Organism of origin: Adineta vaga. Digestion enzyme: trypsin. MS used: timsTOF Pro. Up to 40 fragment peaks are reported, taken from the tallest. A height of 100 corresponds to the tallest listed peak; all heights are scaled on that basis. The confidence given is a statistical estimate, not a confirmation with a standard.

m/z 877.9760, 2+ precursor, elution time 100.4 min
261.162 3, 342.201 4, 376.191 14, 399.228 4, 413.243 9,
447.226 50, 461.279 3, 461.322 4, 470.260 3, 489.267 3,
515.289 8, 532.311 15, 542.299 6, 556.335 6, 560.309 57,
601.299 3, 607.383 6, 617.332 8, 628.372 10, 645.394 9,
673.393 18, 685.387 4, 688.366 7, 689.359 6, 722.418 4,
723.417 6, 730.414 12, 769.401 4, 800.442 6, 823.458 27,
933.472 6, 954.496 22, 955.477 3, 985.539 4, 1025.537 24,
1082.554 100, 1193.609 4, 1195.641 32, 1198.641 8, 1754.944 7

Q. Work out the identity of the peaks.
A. 607.383 [y5], 823.458 [y7 +TD], 954.496 [y8 +M], 1025.537 [y9 +A], 1082.554 [y10 +G], 1195.641 [y11 +L], 447.226 [b4], 560.309 [b5 +I], 673.393 [b6 +L], 730.414 [b7 +G], 542.299 [b5-H2O], 532.311 [a5], 645.394 [a6], 1754.944 [precursor], 261.162 [internal-FI], 342.201 [internal-IDI], 461.279 [internal-FSIL]

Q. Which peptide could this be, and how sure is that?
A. AFIDILGAMTDFSILK
Confidence: very high